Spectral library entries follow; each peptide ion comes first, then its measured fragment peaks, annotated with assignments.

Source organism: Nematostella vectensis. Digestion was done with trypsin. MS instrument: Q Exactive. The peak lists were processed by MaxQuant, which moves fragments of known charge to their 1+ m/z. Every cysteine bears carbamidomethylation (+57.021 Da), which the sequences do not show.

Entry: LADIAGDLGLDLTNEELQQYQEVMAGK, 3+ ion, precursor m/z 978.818
```
(201.1240,25.2) = internal-DI-CO
(203.1210,23.3)
(204.1341,61.0) = y2
(223.1544,14.8)
(228.1356,17.8)
(229.1186,16.8) = internal-DI
(244.0930,21.7) = internal-NE
(275.1721,60.0) = y3
(300.1559,82.8) = b3
(357.1759,17.1) = internal-QEV
(360.1599,24.6) = internal-EVM
(371.1961,14.6)
(385.2446,29.5) = a4
(406.2129,100.0) = y4
(413.2393,24.9) = b4
(425.1769,18.9)
(484.2757,18.8) = b5
(505.2804,22.7) = y5
(634.3182,29.2) = y6
(656.3251,32.4) = b7
(762.3772,31.2) = y7
(769.4080,23.1) = b8
(826.4241,18.7) = b9
(844.3924,17.1)
(921.4624,14.6)
(925.4423,62.1) = y8
(926.4571,34.2)
(939.5052,18.4) = b10
(1036.4895,35.4) = y9-NH3
(1049.5179,40.6)
(1053.5055,42.7) = y9
(1054.5212,56.6) = b11
(1133.6067,23.2)
(1163.5518,25.3) = y10-H2O
(1164.5416,32.3) = y10-NH3
(1181.5590,84.0) = y10
(1239.6309,18.3)
(1294.6368,47.4) = y11
(1307.6561,20.8)
(1527.7932,16.9)
```
Match confidence: 0.99